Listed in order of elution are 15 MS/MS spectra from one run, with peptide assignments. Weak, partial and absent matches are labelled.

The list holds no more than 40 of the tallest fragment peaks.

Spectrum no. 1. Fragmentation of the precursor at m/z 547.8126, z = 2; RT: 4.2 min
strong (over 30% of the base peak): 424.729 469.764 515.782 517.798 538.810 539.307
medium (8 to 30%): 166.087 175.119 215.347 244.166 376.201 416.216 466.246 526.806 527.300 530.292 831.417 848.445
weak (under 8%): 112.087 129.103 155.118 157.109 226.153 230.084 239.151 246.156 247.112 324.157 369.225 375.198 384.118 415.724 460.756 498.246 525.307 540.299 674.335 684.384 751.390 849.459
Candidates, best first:
* VRDQARPPR [medium, 80%]
* other [very low, 20%]
Observed mass: 1093.611 Da
Labelled peaks: imm R-NH3 112.087 | y1-H2O 157.109 | y1 175.119 | b2-NH3 239.151 | y3 369.225 | b8++ 460.756 | p-H2O++ 538.810 | p-NH3++ 539.307

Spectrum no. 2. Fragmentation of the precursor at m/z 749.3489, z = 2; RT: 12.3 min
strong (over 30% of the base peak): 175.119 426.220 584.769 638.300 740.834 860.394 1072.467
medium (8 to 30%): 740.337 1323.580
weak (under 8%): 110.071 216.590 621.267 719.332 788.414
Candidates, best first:
* ITDC(+57.02)VRDPDNHR [fairly high, 90%]
PTMs: carbamidomethylation on C4
Chemical formula: C59H96N22O22S
Calculated monoisotopic mass: 1496.6790 Da
Precursor error: +2.8 ppm
From protein: Uncharacterized protein (FRAAL1649, Q0RQ72)
Observed mass: 1496.683 Da
Labelled peaks: imm H 110.071 | y1 175.119 | y3 426.220 | y9++ 584.769 | y5-NH3 621.267 | y5 638.300 | p-H2O++ 740.337 | p-NH3++ 740.834 | b7 860.394 | b9 1072.467 | b11 1323.580

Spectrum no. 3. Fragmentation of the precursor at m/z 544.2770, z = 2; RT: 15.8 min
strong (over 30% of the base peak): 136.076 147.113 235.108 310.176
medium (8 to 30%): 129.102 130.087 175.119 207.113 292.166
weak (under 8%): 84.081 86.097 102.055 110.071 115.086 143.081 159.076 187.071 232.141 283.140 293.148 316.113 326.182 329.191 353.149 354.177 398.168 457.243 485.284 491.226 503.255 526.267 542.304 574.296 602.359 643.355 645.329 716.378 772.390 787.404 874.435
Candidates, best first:
* AAASAAAAGVDGR [fairly high, 90%]
PTMs: none
Chemical formula: C43H74N16O17
Calculated monoisotopic mass: 1086.5418 Da
Precursor error: -2.1 ppm
From protein: SAM-dependent methyltransferase (FRAAL3775, Q0RJ94)
Observed mass: 1086.539 Da
Labelled peaks: a2 115.086 | b2 143.081 | y1 175.119 | y2 232.141 | b4-H2O 283.140 | b5-H2O 354.177 | y5 503.255 | y6 574.296 | y7 645.329 | y8 716.378 | y9 787.404 | y10 874.435

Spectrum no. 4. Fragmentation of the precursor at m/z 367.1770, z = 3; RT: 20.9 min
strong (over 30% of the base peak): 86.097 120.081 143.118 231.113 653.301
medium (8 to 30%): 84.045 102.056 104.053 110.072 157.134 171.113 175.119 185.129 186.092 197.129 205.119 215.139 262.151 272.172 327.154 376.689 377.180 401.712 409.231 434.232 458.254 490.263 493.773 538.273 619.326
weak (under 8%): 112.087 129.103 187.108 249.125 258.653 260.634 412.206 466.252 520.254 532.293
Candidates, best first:
* EFAVDEHPR [high, 99%]
PTMs: none
Chemical formula: C48H70N14O16
Calculated monoisotopic mass: 1098.5094 Da
Precursor error: -0.2 ppm
From protein: Probable acetyl-CoA acetyltransferase (FRAAL3973, Q0RIQ2)
Observed mass: 1098.509 Da
Labelled peaks: imm E-H2O 84.045 | a1 102.056 | imm H 110.072 | imm R-NH3 112.087 | imm F 120.081 | y1 175.119 | y3++ 205.119 | a2 249.125 | y4-H2O++ 260.634 | y2 272.172 | y5++ 327.154 | y6++ 376.689 | y3 409.231 | y7++ 412.206 | y4 538.273 | y5 653.301

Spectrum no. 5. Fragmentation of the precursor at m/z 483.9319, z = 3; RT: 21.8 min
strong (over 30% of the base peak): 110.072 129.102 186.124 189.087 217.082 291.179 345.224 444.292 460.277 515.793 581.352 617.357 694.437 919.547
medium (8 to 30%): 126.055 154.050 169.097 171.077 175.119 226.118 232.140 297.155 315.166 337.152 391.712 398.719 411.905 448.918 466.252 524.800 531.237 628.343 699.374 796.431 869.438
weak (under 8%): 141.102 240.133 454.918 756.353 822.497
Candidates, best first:
* SEGKEPQLHVIGR [high, 99%]
PTMs: none
Chemical formula: C62H104N20O20
Calculated monoisotopic mass: 1448.7736 Da
Precursor error: +0.2 ppm
From protein: ATP synthase gamma chain (atpG, Q0RDB3)
Observed mass: 1448.774 Da
Labelled peaks: imm H 110.072 | y1 175.119 | int(GK) 186.124 | a2 189.087 | b2 217.082 | int(PQ) 226.118 | y2 232.140 | y5++ 291.179 | int(EGK-H2O) 297.155 | int(EGK) 315.166 | y3 345.224 | y11+++ 411.905 | y4 444.292 | y12+++ 454.918 | y8++ 460.277 | y9-H2O++ 515.793 | y9++ 524.800 | b5 531.237 | y5 581.352 | y11++ 617.357 | y6 694.437 | b7 756.353 | y7 822.497 | b8 869.438 | y8 919.547

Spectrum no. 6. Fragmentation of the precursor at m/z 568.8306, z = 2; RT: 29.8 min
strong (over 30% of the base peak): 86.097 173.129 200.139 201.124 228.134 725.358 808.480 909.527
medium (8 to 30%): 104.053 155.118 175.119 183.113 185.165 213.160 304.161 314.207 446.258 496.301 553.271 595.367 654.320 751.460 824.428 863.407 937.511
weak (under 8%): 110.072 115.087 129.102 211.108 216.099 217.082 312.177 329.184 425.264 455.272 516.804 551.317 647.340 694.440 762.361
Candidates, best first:
* NLTGGVVALHR [high, 99%]
PTMs: none
Chemical formula: C49H85N17O14
Calculated monoisotopic mass: 1135.6462 Da
Precursor error: +0.4 ppm
From protein: Demethylmenaquinone methyltransferase (menG, Q0RRX2)
Observed mass: 1135.647 Da
Labelled peaks: imm L/I 86.097 | imm H 110.072 | y1 175.119 | a2 200.139 | b2-NH3 211.108 | int(TGG) 216.099 | b2 228.134 | y2 312.177 | b3 329.184 | y3 425.264 | y9-H2O++ 446.258 | y9++ 455.272 | y4 496.301 | y5 595.367 | y6 694.440 | y7 751.460 | y8 808.480 | y9 909.527
Apparently also in the isolation window: TVIVATGSAYR/2 at m/z 569.32, with b2 201.124 | b3 314.207 | y5 553.271 | y6 654.320 | y7 725.358 | y8 824.428 | y9 937.511

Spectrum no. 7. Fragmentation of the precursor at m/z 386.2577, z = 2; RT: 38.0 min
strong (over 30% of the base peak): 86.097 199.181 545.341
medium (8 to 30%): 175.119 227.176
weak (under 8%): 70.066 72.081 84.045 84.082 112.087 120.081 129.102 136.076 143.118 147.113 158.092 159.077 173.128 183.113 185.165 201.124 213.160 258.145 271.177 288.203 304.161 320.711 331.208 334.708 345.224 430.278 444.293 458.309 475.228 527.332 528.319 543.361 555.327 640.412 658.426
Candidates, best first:
* LLSAVLR [fairly high, 85%]
* other [very low, 15%]
PTMs: none
Chemical formula: C35H66N10O9
Calculated monoisotopic mass: 770.5014 Da
Precursor error: -0.7 ppm
Observed mass: 770.501 Da
Labelled peaks: imm V 72.081 | imm L/I 86.097 | imm R-NH3 112.087 | y1-NH3 158.092 | int(SA) 159.077 | int(LS-CO) 173.128 | y1 175.119 | int(LS-H2O) 183.113 | int(VL-CO) 185.165 | a2 199.181 | int(LS) 201.124 | int(VL) 213.160 | b2 227.176 | int(SAV) 258.145 | y2-NH3 271.177 | y2 288.203 | y6-H2O++ 320.711 | y4 458.309 | y5-H2O 527.332 | y5-NH3 528.319 | y5 545.341 | y6-H2O 640.412 | y6 658.426

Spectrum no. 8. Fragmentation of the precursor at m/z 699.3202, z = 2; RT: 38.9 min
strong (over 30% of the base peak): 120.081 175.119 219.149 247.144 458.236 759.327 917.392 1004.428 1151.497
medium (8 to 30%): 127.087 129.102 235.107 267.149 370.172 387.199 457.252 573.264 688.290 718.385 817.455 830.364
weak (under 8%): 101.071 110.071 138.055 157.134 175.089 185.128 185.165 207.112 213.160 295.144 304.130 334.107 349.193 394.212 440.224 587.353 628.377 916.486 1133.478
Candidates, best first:
* VFFSSAADDAPDR [high, 99%]
PTMs: none
Chemical formula: C61H88N16O22
Calculated monoisotopic mass: 1396.6259 Da
Precursor error: -0.0 ppm
From protein: Transcriptional regulator MraZ (mraZ, Q0RNQ0)
Observed mass: 1396.626 Da
Labelled peaks: imm F 120.081 | y1 175.119 | int(FS-CO) 207.112 | a2 219.149 | int(FS) 235.107 | b2 247.144 | int(FF-CO) 267.149 | int(FF) 295.144 | y3-NH3 370.172 | y3 387.199 | b3 394.212 | y4-H2O 440.224 | y4 458.236 | y5 573.264 | y6 688.290 | y7 759.327 | y8 830.364 | y9 917.392 | y10 1004.428 | y11-H2O 1133.478 | y11 1151.497

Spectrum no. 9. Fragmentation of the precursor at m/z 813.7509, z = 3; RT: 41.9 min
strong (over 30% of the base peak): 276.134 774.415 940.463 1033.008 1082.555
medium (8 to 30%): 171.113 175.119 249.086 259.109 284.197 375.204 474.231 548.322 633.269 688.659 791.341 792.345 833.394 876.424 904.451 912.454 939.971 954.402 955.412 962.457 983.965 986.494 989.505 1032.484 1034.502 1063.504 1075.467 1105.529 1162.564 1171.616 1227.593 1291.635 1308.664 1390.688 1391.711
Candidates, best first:
* FQVSVAGDEVVHGKPDPEPYLR [high, 99%]
PTMs: none
Chemical formula: C110H167N29O34
Calculated monoisotopic mass: 2438.2230 Da
Precursor error: +3.2 ppm
From protein: Phosphatase (FRAAL3584, Q0RJT3)
Observed mass: 2438.231 Da
Labelled peaks: int(VA) 171.113 | y1 175.119 | b2-NH3 259.109 | b2 276.134 | b3 375.204 | y4 548.322 | y6 774.415 | y16++ 904.451 | y17++ 939.971 | y8 986.494 | y18++ 989.505 | y20++ 1082.555 | y10 1171.616 | y11-NH3 1291.635 | y11 1308.664

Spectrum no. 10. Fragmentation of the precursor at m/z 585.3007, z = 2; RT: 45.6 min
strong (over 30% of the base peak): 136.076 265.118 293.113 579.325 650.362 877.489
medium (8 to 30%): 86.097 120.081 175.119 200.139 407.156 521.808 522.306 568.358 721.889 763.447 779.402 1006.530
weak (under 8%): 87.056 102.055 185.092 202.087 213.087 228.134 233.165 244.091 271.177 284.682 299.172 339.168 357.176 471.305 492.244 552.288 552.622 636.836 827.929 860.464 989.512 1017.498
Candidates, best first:
* YENLAGSFIR [high, 99%]
PTMs: none
Chemical formula: C53H80N14O16
Calculated monoisotopic mass: 1168.5877 Da
Precursor error: -0.7 ppm
From protein: Histidine--tRNA ligase (hisS, Q0RDU0)
Observed mass: 1168.587 Da
Labelled peaks: imm L/I 86.097 | imm N 87.056 | imm E 102.055 | imm F 120.081 | imm Y 136.076 | y1 175.119 | int(NL-CO) 200.139 | int(NL) 228.134 | int(EN) 244.091 | a2 265.118 | y2-NH3 271.177 | b2 293.113 | int(NLA) 299.172 | int(ENL-H2O) 339.168 | int(ENL) 357.176 | b3 407.156 | y4 522.306 | y5 579.325 | y6 650.362 | y7 763.447 | y8-NH3 860.464 | y8 877.489 | y9-NH3 989.512 | y9 1006.530

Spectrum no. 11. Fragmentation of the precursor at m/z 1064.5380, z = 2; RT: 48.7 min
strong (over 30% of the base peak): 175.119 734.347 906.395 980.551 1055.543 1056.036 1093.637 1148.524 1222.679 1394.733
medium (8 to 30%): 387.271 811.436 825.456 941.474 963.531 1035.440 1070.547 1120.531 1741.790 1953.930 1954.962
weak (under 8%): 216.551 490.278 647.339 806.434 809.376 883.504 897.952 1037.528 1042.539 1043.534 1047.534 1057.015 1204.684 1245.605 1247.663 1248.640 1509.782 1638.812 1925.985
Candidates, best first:
* VFSREDGDELPPGVNELVR [high, 99%]
PTMs: none
Chemical formula: C92H146N26O32
Calculated monoisotopic mass: 2127.0596 Da
Precursor error: +0.8 ppm
From protein: DNA-directed RNA polymerase subunit beta (rpoB, Q0RRT0)
Observed mass: 2127.061 Da
Labelled peaks: y1 175.119 | y3 387.271 | b4 490.278 | b6 734.347 | y8 883.504 | y16++ 897.952 | b8 906.395 | y17++ 941.474 | y9-NH3 963.531 | y9 980.551 | b9 1035.440 | p-H2O++ 1055.543 | p-NH3++ 1056.036 | y10 1093.637 | a10 1120.531 | b10 1148.524 | y11 1222.679 | y13 1394.733 | y15 1638.812 | b16 1741.790

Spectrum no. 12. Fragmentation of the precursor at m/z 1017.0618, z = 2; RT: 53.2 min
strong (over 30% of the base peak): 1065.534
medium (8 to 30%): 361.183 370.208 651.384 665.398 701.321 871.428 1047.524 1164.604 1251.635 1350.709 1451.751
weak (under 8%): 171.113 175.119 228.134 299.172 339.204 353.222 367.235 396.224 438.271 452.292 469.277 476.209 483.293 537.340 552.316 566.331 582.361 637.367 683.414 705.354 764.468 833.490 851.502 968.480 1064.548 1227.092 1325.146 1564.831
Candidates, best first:
* LGLPAQLDLAARLGPADGER [fairly high, 90%]
PTMs: none
Chemical formula: C88H149N27O28
Calculated monoisotopic mass: 2032.1065 Da
Precursor error: +1.2 ppm
From protein: RNA polymerase ECF-subfamily sigma factor (FRAAL4019, Q0RIK7)
Observed mass: 2032.109 Da
Labelled peaks: b2 171.113 | y1 175.119 | y3 361.183 | y4 476.209 | y7 701.321
Apparently also in the isolation window: VAVQALTVSVPPGLPQNGER/2 at m/z 1016.57, with b5 469.277 | b6 582.361 | b7 683.414 | y10 1064.548

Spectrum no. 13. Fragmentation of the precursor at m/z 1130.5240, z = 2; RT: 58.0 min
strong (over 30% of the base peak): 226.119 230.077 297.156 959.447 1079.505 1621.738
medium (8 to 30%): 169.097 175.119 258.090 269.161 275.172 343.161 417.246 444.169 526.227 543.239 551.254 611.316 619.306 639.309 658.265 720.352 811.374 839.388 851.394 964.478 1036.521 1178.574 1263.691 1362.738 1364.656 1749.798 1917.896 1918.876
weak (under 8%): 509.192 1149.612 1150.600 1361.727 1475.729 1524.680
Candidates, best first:
* DNIPAGAPC(+57.02)WVDLMTSDAAGAK [high, 99%]
PTMs: carbamidomethylation on C9
Chemical formula: C96H150N26O33S2
Calculated monoisotopic mass: 2259.0300 Da
Precursor error: +1.5 ppm
From protein: Hydroxylase (FRAAL0383, Q0RTN9)
Observed mass: 2259.033 Da
Labelled peaks: int(PA) 169.097 | int(PAG) 226.119 | b2 230.077 | int(PC(+57.02)) 258.090 | y3 275.172 | int(PAGA) 297.156 | b3 343.161 | y5 417.246 | int(PC(+57.02)W) 444.169 | int(PC(+57.02)WV) 543.239 | a7 611.316 | y7 619.306 | b7 639.309 | int(PC(+57.02)WVD) 658.265 | y8 720.352 | y15++ 811.374 | y9 851.394 | y19++ 959.447 | y10 964.478 | y11 1079.505 | y12 1178.574 | y13 1364.656 | y14 1524.680 | y15 1621.738 | y17 1749.798 | y19 1917.896

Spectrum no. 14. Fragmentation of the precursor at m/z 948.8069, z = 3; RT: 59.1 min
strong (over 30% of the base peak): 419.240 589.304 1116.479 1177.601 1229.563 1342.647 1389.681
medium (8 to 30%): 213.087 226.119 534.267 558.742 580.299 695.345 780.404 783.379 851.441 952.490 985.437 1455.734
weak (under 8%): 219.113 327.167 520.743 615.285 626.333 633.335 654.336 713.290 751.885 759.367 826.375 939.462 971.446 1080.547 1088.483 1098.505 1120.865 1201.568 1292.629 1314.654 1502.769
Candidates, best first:
* GFQAIHESDMLLLPDPQTAFVDPFR [high, 99%]
PTMs: none
Chemical formula: C130H194N32O38S
Calculated monoisotopic mass: 2843.3953 Da
Precursor error: +1.3 ppm
From protein: Glutamine synthetase (glnA, Q0RFE4)
Observed mass: 2843.399 Da
Labelled peaks: int(PD) 213.087 | int(AF) 219.113 | int(PQ) 226.119 | int(PQT) 327.167 | y3 419.240 | y4 534.267 | b10++ 558.742 | y10-H2O++ 580.299 | y10++ 589.304 | b11++ 615.285 | y5 633.335 | b6 654.336 | y12++ 695.345 | y13++ 751.885 | y6 780.404 | b7 783.379 | y7 851.441 | y8 952.490 | b9 985.437 | y9 1080.547 | a10 1088.483 | b10 1116.479 | y10 1177.601 | a11 1201.568 | b11 1229.563 | y11 1292.629 | a12 1314.654 | b12 1342.647 | y12 1389.681 | b13 1455.734 | y13 1502.769

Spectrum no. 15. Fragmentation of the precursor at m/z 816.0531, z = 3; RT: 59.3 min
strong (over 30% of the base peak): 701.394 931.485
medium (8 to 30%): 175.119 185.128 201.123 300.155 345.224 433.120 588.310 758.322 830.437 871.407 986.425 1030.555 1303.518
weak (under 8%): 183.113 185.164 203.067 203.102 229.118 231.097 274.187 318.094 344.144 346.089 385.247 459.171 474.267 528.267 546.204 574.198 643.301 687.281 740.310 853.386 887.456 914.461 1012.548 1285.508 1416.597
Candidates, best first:
* LADLDDDIDSDDLVTELNEAVR [high, 99%]
PTMs: none
Chemical formula: C101H164N26O44
Calculated monoisotopic mass: 2445.1395 Da
Precursor error: -0.8 ppm
From protein: Serine/threonine specific protein phosphatase (pphA, Q0RB14)
Observed mass: 2445.137 Da
Labelled peaks: y1 175.119 | int(VT-H2O) 183.113 | b2 185.128 | int(VT) 201.123 | int(DS) 203.067 | int(TE-CO) 203.102 | int(DL) 229.118 | int(TE) 231.097 | y2 274.187 | b3 300.155 | int(DSD) 318.094 | int(DLD) 344.144 | y3 345.224 | int(DDD) 346.089 | int(DSDD) 433.120 | int(DLDD) 459.171 | y4 474.267 | b5 528.267 | y5 588.310 | y6 701.394 | b7-H2O 740.310 | b7 758.322 | y7 830.437 | b8-H2O 853.386 | b8 871.407 | y8-NH3 914.461 | y8 931.485 | b9 986.425 | y9-H2O 1012.548 | y9 1030.555 | b12-H2O 1285.508 | b12 1303.518 | b13 1416.597

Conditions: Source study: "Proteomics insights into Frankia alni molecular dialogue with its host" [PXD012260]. Sample from Frankia alni ACN14a. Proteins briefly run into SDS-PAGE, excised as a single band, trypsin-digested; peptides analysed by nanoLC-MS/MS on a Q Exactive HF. Experimental condition: strain: ACN14a. Cleaved with trypsin.